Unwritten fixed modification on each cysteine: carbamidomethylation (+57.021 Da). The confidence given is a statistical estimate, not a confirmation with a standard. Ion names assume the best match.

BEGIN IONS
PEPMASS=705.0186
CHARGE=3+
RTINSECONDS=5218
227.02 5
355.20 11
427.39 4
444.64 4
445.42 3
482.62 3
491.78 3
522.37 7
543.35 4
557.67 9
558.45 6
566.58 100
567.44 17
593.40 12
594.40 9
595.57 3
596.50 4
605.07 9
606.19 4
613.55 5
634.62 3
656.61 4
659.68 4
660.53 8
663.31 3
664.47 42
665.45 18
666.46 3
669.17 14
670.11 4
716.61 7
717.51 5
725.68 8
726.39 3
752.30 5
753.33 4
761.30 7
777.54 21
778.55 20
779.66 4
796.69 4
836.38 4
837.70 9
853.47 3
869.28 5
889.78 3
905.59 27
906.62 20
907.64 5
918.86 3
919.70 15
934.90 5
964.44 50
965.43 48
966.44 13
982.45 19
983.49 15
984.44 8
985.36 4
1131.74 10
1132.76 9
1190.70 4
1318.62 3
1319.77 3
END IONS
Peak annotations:
491.78 → b7++
522.37 → y4+
566.58 → y10++
593.40 → y5+
605.07 → b9++
663.31 → a5+
664.47 → y6+
665.45 → y6+ isotope
669.17 → b10++
777.54 → y7+
836.38 → b6-H2O+
837.70 → y14++
905.59 → y8+
964.44 → b7-H2O+
982.45 → b7+
983.49 → b7+ isotope
1131.74 → y10+
1132.76 → y10+ isotope
1318.62 → b10-H2O+
Top hit: EFYNHYQPEQLAAYLVK (confidence 99%)
PTMs: none
Theoretical neutral mass: 2112.0316 Da
Matched intensity: 54%
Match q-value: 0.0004
Protein: ABC transporter domain-containing protein (mhp395, Q600Q9)
Position in protein: 579-595
Protein's organism: Mesomycoplasma hyopneumoniae
Neutral mass: 2112.034 Da
Residues whose order the peaks leave open: E1-Y3, N4-Q7, P8-E9, Y14-K17

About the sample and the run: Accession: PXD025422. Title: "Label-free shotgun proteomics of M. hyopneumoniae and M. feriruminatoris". Species in the dataset: Mesomycoplasma hyopneumoniae 232 and Mycoplasma feriruminatoris. Recorded for this sample: strain: 232; material: cells; medium: Hayflick medium without glucose with 0.5% sodium pyruvate; time: 48 h growth. Enzymatic digestion was performed using trypsin. The spectra come from LTQ Orbitrap Velos, and fragmentation was by CID. Low-resolution MS/MS; allow 0.5 m/z on fragment masses.